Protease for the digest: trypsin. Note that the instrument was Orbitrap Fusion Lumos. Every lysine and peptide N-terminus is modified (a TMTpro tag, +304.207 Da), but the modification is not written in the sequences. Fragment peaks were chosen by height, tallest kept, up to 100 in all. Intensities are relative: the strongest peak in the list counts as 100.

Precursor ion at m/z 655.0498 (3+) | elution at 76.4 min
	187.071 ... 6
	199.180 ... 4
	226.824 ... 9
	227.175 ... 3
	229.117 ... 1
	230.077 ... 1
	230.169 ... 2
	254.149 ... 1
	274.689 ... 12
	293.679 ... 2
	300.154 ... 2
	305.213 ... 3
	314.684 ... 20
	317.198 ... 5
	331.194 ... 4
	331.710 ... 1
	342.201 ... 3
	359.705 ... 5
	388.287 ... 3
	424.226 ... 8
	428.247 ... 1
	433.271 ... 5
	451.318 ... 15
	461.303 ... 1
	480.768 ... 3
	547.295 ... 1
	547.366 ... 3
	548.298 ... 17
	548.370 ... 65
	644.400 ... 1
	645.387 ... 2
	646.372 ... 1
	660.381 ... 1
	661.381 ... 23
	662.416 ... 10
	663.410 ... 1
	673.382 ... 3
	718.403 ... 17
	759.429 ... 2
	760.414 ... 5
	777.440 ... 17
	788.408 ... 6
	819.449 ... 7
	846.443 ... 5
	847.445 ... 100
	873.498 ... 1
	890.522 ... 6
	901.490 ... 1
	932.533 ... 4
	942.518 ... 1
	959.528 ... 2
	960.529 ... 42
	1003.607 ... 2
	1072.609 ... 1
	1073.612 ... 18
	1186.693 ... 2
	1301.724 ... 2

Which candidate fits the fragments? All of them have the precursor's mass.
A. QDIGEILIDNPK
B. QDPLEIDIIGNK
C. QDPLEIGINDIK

The answer is QDIGEILIDNPK, option A.

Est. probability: 0.99
Interpreted peaks:
187.071 → int(GE)
199.180 → int(IL-CO)
227.175 → int(IL)
229.117 → int(DI)
230.077 → int(DN)
274.689 → y2²⁺
300.154 → int(IGE)
305.213 → whole tag
331.710 → y3²⁺
342.201 → int(LID)
433.271 → b1
451.318 → y1
548.298 → b2
548.370 → y2
644.400 → y3-H2O
645.387 → y3-NH3
661.381 → b3
662.416 → y3
718.403 → b4
759.429 → y4-H2O
760.414 → y4-NH3
777.440 → y4
819.449 → a5
847.445 → b5
873.498 → y5-NH3
890.522 → y5
932.533 → a6
942.518 → b6-H2O
960.529 → b6
1003.607 → y6
1073.612 → b7
1186.693 → b8
1301.724 → b9